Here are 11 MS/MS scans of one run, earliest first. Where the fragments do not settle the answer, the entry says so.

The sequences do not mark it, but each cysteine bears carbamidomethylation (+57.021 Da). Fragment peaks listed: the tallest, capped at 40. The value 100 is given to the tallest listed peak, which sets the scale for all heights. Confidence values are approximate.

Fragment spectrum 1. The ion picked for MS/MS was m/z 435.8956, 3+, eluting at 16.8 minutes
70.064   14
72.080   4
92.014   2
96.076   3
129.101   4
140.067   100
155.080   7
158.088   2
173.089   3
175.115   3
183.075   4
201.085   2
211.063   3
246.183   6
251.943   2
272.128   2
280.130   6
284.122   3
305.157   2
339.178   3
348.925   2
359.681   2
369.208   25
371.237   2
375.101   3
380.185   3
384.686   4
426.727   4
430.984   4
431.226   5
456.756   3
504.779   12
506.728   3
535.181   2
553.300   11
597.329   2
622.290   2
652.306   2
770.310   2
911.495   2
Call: EAPPGEKPEPVR
Estimated confidence: 90%
Alternatives: none close
Elemental formula: C57H92N16O19
Calculated monoisotopic mass: 1304.6725 Da
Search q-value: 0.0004
Observed mass: 1304.665 Da
Order taken from the database: E1-A2, G5-K7, P8-E9, P10-V11
Assignments: immonium P at 70.064; y9^2 at 504.779; y10^2 at 553.300; b3-H2O at 280.130; immonium V at 72.080; b2-H2O at 183.075; a2 at 173.089; y1 at 175.115; internal PGE at 284.122; y5 at 597.329; b2 at 201.085; y3 at 371.237; y1-NH3 at 158.088; y8 at 911.495

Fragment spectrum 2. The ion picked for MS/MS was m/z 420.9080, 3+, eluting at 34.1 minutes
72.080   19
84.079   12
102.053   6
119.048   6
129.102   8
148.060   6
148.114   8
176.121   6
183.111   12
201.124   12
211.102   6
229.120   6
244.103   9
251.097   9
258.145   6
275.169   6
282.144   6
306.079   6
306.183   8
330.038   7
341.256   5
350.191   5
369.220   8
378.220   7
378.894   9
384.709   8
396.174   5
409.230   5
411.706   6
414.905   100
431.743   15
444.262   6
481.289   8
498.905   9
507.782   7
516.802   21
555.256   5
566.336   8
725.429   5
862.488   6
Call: EVAVHLHSLGAK
Estimated confidence: 99%
Alternatives: none close
Elemental formula: C56H93N17O16
Calculated monoisotopic mass: 1259.6986 Da
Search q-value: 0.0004
Observed mass: 1259.702 Da
Order taken from the database: L6-L9, G10-K12
Assignments: p-H2O^3 at 414.905; y10^2 at 516.802; immonium V at 72.080; y8^2 at 431.743; immonium K-NH3 at 84.079; a2 at 201.124; y11^2 at 566.336; y1-H2O at 129.102; b7-H2O^2 at 384.709; y9^2 at 481.289; y3 at 275.169; b3-H2O at 282.144; a1 at 102.053; b2 at 229.120; y8 at 862.488; y3-NH3 at 258.145; y7 at 725.429

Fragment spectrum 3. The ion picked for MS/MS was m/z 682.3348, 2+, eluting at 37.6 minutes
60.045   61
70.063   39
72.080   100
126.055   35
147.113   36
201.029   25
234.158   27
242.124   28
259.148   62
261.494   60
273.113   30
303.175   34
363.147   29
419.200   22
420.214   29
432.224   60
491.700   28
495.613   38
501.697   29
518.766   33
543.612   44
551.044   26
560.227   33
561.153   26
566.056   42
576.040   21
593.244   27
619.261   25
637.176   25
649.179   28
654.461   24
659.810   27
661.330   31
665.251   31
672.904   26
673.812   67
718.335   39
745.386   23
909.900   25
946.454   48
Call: RFDAEVVDEAGR
Estimated confidence: 90%
Alternatives: none close
Elemental formula: C57H90N18O21
Calculated monoisotopic mass: 1362.6528 Da
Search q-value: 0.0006
Observed mass: 1362.655 Da
Order taken from the database: R1-D3, A4-E5, V6-D8, A10-R12
Assignments: immonium V at 72.080; p-NH3^2 at 673.812; y4 at 432.224; y3 at 303.175; y7 at 745.386; b3 at 419.200

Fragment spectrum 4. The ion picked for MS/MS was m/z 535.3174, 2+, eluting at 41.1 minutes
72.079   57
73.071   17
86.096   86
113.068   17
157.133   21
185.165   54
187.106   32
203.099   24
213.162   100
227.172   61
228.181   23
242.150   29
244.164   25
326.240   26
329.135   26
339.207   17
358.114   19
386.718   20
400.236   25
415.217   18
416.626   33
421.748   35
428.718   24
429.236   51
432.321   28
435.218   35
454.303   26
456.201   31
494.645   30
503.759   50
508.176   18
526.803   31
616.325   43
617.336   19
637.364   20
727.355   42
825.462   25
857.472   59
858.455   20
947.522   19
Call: VLIQPESVGK
Estimated confidence: 85%
Alternatives: none close
Elemental formula: C48H84N12O15
Calculated monoisotopic mass: 1068.6179 Da
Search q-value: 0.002
Observed mass: 1068.620 Da
Order taken from the database: V1-L2, P5-K10
Assignments: b2 at 213.162; immonium L/I at 86.096; internal LI at 227.172; y8 at 857.472; immonium V at 72.079; a2 at 185.165; y8^2 at 429.236; y6 at 616.325; y7-NH3 at 727.355; y2-NH3 at 187.106; p-NH3^2 at 526.803; internal IQ at 242.150; b4 at 454.303; b3 at 326.240

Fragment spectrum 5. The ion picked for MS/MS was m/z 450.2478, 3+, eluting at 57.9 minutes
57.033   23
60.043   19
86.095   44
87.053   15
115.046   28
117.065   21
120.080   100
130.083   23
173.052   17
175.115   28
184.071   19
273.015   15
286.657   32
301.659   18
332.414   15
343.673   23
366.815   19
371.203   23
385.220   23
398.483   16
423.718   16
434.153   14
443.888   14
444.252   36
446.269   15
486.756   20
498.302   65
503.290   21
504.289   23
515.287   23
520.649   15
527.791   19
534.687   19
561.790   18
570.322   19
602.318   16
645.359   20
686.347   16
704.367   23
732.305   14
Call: RLDLFGGSGSAIR
Estimated confidence: 90%
Alternatives: none close
Elemental formula: C58H97N19O18
Calculated monoisotopic mass: 1347.7259 Da
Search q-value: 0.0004
Observed mass: 1347.722 Da
Order taken from the database: R1-D3, G6-S8, S10-R13
Assignments: immonium F at 120.080; b4 at 498.302; immonium L/I at 86.095; y6-H2O^2 at 286.657; b7-H2O^2 at 371.203; b3 at 385.220; y8 at 704.367; y5 at 503.290; b5 at 645.359; immonium S at 60.043; y8-H2O at 686.347; y4 at 446.269

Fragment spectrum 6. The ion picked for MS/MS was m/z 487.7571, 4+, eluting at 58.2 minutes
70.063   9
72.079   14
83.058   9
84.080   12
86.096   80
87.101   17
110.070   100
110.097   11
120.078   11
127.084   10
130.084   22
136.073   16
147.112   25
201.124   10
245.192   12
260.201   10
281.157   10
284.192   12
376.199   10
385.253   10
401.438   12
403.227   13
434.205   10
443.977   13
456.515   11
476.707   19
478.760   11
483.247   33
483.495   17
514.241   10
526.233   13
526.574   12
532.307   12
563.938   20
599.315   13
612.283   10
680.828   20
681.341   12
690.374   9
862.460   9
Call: HLSLHYDLEDHNTLLK
Estimated confidence: 90%
Alternatives: none close
Elemental formula: C87H134N24O27
Calculated monoisotopic mass: 1946.9850 Da
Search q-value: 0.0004
Observed mass: 1946.999 Da
Order taken from the database: H1-Y6, D7-D10, N12-L14
Assignments: immonium H at 110.070; immonium L/I at 86.096; p-H2O^4 at 483.247; y1 at 147.112; y1-NH3 at 130.084; b11^2 at 680.828; p-NH3^4 at 483.495; immonium L/I isotope at 87.101; immonium Y at 136.073; y10^2 at 599.315; immonium K-NH3 at 84.080; b6^2 at 376.199; b10^2 at 612.283; y2 at 260.201; internal LS at 201.124

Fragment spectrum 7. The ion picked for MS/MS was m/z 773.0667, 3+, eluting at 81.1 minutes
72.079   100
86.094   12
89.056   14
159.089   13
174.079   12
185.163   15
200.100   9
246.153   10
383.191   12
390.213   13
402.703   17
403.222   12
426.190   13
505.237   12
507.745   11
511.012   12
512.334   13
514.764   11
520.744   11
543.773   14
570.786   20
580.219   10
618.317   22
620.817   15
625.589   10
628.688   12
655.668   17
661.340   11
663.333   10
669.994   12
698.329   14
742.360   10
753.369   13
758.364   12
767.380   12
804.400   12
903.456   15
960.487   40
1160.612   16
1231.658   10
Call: VATESNLAAQTATVGVWIDAGSR
Estimated confidence: 90%
Alternatives: none close
Elemental formula: C99H161N29O35
Calculated monoisotopic mass: 2316.1710 Da
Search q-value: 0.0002
Observed mass: 2316.178 Da
Order taken from the database: V1-T11, T13-V14, A20-R23
Assignments: immonium V at 72.079; y9 at 960.487; y6 at 618.317; y7^2 at 402.703; y11 at 1160.612; y8 at 903.456; b7-NH3 at 698.329; y4 at 390.213; immonium W at 159.089; b4-H2O at 383.191; immonium L/I at 86.094; y7 at 804.400; y5 at 505.237; p-NH3^3 at 767.380; y12 at 1231.658

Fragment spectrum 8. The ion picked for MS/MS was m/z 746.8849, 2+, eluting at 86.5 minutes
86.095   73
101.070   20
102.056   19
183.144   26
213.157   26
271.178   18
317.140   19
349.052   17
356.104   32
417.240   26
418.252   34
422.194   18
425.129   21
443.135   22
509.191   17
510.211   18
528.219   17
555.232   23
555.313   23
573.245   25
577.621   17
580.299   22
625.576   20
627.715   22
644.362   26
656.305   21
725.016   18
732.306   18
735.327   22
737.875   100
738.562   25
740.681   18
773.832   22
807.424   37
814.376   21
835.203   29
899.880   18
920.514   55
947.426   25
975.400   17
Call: QEDSIIYNLLER
Estimated confidence: 90%
Alternatives: none close
Elemental formula: C65H105N17O23
Calculated monoisotopic mass: 1491.7569 Da
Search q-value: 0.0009
Observed mass: 1491.755 Da
Order taken from the database: Q1-I5, N8-L9, L10-R12
Assignments: p-H2O^2 at 737.875; immonium L/I at 86.095; y7 at 920.514; y6 at 807.424; b3-NH3 at 356.104; y5 at 644.362; y3 at 417.240; b5 at 573.245; b5-H2O at 555.232; b4-NH3 at 443.135; a1 at 101.070

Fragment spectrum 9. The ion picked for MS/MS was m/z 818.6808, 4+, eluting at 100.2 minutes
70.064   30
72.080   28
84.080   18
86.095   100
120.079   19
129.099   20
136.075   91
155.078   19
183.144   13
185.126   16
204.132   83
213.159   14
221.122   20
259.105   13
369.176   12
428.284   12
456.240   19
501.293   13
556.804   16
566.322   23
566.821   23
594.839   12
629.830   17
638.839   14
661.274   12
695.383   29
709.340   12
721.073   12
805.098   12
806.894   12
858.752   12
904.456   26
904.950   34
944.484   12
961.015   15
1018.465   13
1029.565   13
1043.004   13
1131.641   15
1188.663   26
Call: LIHHAVNSGVTFLDTSDIYGPFTNEILLGK
Estimated confidence: 60%
Alternatives: none close
Observed mass: 3270.694 Da
Assignments: immonium L/I at 86.095; immonium Y at 136.075; y2 at 204.132; b17^2 isotope at 904.950; immonium P at 70.064; b13^2 at 695.383; immonium V at 72.080; y11 at 1188.663; b17^2 at 904.456; y10^2 isotope at 566.821; y10^2 at 566.322; b9-H2O^2 at 456.240; immonium F at 120.079; immonium K-NH3 at 84.080; b12-H2O^2 at 629.830; b11-NH3^2 at 556.804; y10 at 1131.641; b12^2 at 638.839; internal NSG at 259.105; b4 at 501.293; y11^2 at 594.839

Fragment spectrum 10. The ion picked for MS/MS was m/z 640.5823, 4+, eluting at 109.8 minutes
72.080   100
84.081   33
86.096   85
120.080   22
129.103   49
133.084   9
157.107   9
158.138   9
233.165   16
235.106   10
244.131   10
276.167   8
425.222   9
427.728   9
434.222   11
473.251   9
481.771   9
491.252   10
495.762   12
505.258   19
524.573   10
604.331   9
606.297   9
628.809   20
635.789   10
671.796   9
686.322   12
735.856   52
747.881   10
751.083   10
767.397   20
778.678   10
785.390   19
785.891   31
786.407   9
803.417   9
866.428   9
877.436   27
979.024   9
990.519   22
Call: LFKPFDELVVDFKDFDVAASEK
Estimated confidence: 90%
Alternatives: none close
Elemental formula: C121H179N25O36
Calculated monoisotopic mass: 2558.2945 Da
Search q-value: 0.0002
Observed mass: 2558.300 Da
Order taken from the database: L1-E7, F12-D14, F15-D16, A19-K22
Assignments: immonium V at 72.080; immonium L/I at 86.096; y13^2 at 735.856; y1-H2O at 129.103; immonium K-NH3 at 84.081; y14^2 isotope at 785.891; b7 at 877.436; immonium F at 120.080; b8 at 990.519; y11^2 at 628.809; y14^2 at 785.390; y5 at 505.258; a2 at 233.165; y12^2 at 686.322; b8^2 at 495.762; y4 at 434.222; y5-H2O^2 at 244.131; y6 at 604.331; y8 at 866.428

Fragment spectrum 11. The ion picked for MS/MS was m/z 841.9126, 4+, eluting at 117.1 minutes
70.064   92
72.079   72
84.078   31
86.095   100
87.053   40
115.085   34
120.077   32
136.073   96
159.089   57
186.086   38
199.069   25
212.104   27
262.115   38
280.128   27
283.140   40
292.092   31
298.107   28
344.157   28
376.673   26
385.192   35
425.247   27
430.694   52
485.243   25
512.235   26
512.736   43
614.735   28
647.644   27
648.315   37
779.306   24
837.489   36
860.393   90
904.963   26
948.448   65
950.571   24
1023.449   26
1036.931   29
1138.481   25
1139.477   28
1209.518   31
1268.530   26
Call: GGPAVASILAIGTANPDNFFNQADYPDYYFR
Estimated confidence: 90%
Alternatives: none close
Elemental formula: C155H218N38O47
Calculated monoisotopic mass: 3363.5837 Da
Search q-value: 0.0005
Observed mass: 3363.621 Da
Order taken from the database: G1-P3, V5-A10, G12-Q22, P26-D27, Y29-R31
Assignments: immonium L/I at 86.095; immonium Y at 136.073; immonium P at 70.064; y6 at 860.393; immonium V at 72.079; y6^2 at 430.694; b4 at 283.140; internal AN at 186.086; y4 at 648.315; b10 at 837.489; y9 at 1209.518; internal GTAN at 344.157; y8 isotope at 1139.477; b3 at 212.104; y7^2 at 512.235; y7 at 1023.449; y3 at 485.243; y8 at 1138.481; b11 at 950.571

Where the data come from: Organism(s): Morus alba. Recorded for this sample: material: suspension culture cells; extract: total protein, phenol extraction, tryptic digest. The enzyme used for digestion was trypsin. The measurements used 6550 iFunnel Q-TOF LC/MS as the mass spectrometer and CID for fragmentation.